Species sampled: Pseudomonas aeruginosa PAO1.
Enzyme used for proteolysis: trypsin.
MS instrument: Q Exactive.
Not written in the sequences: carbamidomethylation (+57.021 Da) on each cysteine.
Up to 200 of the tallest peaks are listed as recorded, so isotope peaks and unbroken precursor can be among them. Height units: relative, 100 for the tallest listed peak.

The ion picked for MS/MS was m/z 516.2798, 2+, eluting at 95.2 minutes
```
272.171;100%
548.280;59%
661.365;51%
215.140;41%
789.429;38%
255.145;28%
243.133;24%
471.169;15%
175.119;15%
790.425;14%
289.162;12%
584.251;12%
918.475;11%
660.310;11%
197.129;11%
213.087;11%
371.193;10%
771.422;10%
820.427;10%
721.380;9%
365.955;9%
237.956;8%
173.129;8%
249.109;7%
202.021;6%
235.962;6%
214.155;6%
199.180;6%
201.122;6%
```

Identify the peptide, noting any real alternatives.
{"LEQIFEPR": "99%"}

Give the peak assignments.
175.119 = y(1), 215.140 = a(2), 243.133 = b(2), 255.145 = y(2)-NH3, 272.171 = y(2), 371.193 = b(3), 548.280 = y(4), 661.365 = y(5), 771.422 = y(6)-H2O, 789.429 = y(6), 918.475 = y(7)

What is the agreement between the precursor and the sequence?
The calculated m/z equals 516.2796; accordingly, the error equals +0.3 ppm.

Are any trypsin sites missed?
The peptide contains none.